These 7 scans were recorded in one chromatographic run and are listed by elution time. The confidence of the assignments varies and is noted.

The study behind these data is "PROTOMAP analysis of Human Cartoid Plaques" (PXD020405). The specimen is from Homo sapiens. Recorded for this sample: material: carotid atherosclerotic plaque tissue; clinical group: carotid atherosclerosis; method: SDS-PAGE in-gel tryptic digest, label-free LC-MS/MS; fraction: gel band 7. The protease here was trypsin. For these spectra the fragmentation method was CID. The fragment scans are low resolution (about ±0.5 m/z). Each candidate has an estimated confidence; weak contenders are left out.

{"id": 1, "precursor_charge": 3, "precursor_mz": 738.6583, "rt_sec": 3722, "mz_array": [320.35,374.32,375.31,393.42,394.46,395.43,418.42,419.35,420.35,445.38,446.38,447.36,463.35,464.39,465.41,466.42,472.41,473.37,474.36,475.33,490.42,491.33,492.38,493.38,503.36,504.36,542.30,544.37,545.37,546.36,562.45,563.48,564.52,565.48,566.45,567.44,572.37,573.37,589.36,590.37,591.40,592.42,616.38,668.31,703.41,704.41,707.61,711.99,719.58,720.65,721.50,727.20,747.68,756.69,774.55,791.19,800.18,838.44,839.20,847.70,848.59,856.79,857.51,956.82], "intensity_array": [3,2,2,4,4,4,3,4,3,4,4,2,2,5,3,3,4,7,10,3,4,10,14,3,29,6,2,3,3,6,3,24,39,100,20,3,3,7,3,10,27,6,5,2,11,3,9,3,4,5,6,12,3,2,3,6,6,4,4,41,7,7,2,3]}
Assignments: no ion series assigned
Candidate: no confident match
Observed mass: 2212.953 Da

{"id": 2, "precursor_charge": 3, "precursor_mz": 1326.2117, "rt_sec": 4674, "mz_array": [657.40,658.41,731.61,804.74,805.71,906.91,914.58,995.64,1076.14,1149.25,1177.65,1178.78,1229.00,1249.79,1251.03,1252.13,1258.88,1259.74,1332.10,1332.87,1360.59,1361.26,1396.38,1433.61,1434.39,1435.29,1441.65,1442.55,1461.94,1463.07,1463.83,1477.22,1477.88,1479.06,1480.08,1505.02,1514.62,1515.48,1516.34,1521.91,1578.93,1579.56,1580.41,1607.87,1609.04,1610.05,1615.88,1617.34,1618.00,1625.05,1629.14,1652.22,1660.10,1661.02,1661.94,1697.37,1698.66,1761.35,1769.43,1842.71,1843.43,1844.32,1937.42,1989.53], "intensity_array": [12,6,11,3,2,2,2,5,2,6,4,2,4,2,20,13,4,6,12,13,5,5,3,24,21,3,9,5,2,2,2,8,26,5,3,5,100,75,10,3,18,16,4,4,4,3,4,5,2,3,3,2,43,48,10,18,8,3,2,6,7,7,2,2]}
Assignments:
* 731.61 = y15(2+)
* 1441.65 = y28(2+)
* 1937.42 = y37(2+)
Candidate: CECHGHTHSCHFDM(+15.99)AVYLASGNVSGGVCDGCQHNTAGR (confidence 45%); else another sequence or form (confidence 55%)
Observed mass: 3975.613 Da

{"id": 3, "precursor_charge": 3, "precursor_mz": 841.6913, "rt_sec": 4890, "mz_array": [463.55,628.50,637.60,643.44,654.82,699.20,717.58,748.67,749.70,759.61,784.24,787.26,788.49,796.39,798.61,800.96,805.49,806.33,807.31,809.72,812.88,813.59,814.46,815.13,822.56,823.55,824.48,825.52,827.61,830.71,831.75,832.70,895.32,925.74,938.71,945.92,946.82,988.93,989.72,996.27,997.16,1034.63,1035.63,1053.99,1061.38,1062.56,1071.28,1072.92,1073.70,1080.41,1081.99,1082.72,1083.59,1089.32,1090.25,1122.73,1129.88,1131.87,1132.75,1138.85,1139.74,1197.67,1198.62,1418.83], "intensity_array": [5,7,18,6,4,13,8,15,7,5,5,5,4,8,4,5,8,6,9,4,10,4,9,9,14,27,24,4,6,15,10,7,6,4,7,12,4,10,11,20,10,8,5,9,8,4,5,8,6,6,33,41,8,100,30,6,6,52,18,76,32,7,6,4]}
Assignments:
* 796.39 = y6
* 830.71 = y13(2+)
* 996.27 = y16(2+) +TTE
* 1089.32 = y18(2+) +GE
* 1138.85 = y19(2+) +V
* 812.88 = y20(3+) +C(+57.02)
Candidate: SC(+57.02)VGETTESTQC(+57.02)ED(+14.02)EELEHLR (confidence 10%); else SC(+57.02)VGETTESTQC(+57.02)E(+14.02)DEELEHLR (confidence 10%); else SC(+57.02)VGE(+14.02)TTESTQC(+57.02)EDEELEHLR (confidence 10%); else SC(+57.02)VGETTE(+14.02)STQC(+57.02)EDEELEHLR (confidence 5%); else another sequence or form (confidence 65%)
Localization is not certain.
Observed mass: 2522.052 Da

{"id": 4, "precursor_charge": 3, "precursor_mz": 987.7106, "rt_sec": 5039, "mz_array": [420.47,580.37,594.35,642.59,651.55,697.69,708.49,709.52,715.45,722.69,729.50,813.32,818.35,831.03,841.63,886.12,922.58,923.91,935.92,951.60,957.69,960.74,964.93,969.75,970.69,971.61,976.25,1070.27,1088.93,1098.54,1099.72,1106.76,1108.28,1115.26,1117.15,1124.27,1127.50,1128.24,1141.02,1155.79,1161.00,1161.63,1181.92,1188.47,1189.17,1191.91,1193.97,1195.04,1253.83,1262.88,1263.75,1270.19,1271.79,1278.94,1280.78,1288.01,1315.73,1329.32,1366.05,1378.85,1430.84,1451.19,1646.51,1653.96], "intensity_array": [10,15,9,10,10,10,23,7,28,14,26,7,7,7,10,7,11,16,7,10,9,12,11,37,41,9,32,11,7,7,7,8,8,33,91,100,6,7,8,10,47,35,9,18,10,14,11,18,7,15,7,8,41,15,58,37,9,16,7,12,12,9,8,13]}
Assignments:
* 420.47 = y4
* 580.37 = y5 +C(+57.02)
* 708.49 = y6 +Q
* 970.69 = y8 +DF
* 923.91 = y16(2+)
* 1117.15 = y19(2+) +PC(+57.02)E
* 1181.92 = y20(2+) +E
* 1280.78 = y22(2+) +PT
* 729.50 = b6
* 1430.84 = b12
* 1127.50 = b19(2+)
* 1191.91 = b20(2+) +Q
* 1271.79 = b21(2+) +C(+57.02)
* 1108.28 = y19-H2O(2+)
* 1098.54 = b9-NH3
* 1262.88 = b21-H2O(2+)
* 651.55 = y11(2+) or b11(2+)
* 709.52 = y6 iso1
* 971.61 = y8 iso1
Candidate: QC(+71.04)VPTEPC(+57.02)EDAEDDC(+57.02)GNDFQC(+57.02)STGR (confidence 70%); else another sequence or form (confidence 30%)
Observed mass: 2960.110 Da

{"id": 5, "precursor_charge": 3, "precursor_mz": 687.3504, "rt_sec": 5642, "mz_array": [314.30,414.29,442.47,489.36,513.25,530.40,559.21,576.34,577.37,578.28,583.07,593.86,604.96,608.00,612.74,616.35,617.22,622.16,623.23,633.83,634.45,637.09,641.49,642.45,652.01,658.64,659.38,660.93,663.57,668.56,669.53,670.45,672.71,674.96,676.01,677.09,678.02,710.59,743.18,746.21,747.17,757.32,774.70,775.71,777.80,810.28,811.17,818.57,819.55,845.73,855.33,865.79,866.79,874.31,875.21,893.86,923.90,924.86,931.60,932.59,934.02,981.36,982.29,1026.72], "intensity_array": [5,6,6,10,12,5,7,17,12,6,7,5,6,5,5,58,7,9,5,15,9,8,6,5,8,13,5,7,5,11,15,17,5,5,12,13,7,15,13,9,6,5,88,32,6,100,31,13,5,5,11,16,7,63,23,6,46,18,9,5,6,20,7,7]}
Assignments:
* 489.36 = y5
* 576.34 = y6 +S
* 818.57 = y8 +EL
* 931.60 = y9 +L
* 530.40 = y10(2+) +K
* 710.59 = y13(2+) +C(+57.02)E(+14.02)G
* 746.21 = y14(2+) +A
* 774.70 = y15(2+) +G
* 810.28 = y16(2+) +A
* 874.31 = y17(2+) +Q
* 923.90 = y18(2+) +V
* 616.35 = y18(3+)
* 981.36 = y19(2+) +D
* 314.30 = b3 +VDV
* 513.25 = b5 +QA
* 641.49 = b7 +GA
* 743.18 = b14(2+)
* 622.16 = b12(2+) or y12-NH3(2+)
* 819.55 = y8 iso1
* 932.59 = y9 iso1
Candidate: VDVQAGAC(+57.02)E(+14.02)GKLELSVDGAK (confidence 70%); else VDVQAGAC(+57.02)EGK(+14.02)LELSVDGAK (confidence 15%); else another sequence or form (confidence 15%)
Localization is not certain.
Observed mass: 2059.029 Da

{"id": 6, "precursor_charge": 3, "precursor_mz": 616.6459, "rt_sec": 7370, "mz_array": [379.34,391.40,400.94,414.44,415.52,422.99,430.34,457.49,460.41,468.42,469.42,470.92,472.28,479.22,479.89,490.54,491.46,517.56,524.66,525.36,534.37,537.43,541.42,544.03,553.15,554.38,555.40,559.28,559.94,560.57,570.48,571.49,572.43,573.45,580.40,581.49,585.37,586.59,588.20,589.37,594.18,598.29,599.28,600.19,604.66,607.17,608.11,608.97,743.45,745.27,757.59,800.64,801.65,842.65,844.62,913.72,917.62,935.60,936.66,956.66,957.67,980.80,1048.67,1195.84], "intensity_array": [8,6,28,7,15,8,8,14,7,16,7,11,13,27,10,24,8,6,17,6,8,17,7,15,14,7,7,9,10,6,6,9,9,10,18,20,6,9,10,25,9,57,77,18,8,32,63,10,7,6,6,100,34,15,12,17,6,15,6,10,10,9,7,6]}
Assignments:
* 800.64 = y7
* 400.94 = y7(2+)
* 913.72 = y8 +L
* 457.49 = y8(2+)
* 537.43 = y9(2+) +C(+57.02)
* 391.40 = b3 +SC(+57.02)E(+14.02)
* 589.37 = b5 +VV
* 935.60 = b8 +SVC(+57.02)
* 468.42 = b8(2+)
* 1048.67 = b9 +L
* 743.45 = b13(2+)
* 472.28 = b4-H2O
* 571.49 = b5-H2O
* 757.59 = b7-H2O
* 917.62 = b8-H2O
* 842.65 = b15-H2O(2+)
* 573.45 = b10(2+) or y5-NH3
* 801.65 = y7 iso1
* 936.66 = b8 iso1
Candidate: SC(+57.02)E(+14.02)VVSVC(+57.02)LPLNLDTK (confidence 40%); else another sequence or form (confidence 60%)
Observed mass: 1846.916 Da

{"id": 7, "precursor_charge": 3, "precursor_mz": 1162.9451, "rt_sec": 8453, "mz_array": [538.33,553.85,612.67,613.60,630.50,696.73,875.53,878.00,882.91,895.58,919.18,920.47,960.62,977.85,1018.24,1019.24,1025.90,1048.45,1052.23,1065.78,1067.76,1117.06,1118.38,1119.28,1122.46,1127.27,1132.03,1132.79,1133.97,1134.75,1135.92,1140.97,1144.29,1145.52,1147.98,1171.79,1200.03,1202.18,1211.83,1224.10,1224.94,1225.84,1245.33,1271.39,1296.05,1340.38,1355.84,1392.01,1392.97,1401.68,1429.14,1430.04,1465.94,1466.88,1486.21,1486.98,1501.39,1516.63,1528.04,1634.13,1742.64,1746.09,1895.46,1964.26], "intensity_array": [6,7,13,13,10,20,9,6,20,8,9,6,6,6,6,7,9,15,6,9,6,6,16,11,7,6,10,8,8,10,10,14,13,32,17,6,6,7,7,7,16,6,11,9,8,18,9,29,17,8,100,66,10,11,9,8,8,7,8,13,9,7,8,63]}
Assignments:
* 1224.94 = y11
* 1296.05 = y12 +A
* 1429.14 = y29(2+)
* 1486.21 = y30(2+) +L
* 630.50 = b6
* 1048.45 = b22(2+)
* 1171.79 = b25-H2O(2+)
* 1132.03 = b24(2+) or y21(2+)
* 1225.84 = y11 iso1
Candidate: ASNPFLPGGGPATGPSVTNPFQPAPPATLTLN(+0.98)QLR (confidence 30%); else ASNPFLPGGGPATGPSVTNPFQPAPPATLTLNQ(+0.98)LR (confidence 10%); else ASNPFLPGGGPATGPSVTN(+0.98)PFQPAPPATLTLNQLR (confidence 5%); else another sequence or form (confidence 55%)
Localization is not certain.
Observed mass: 3485.813 Da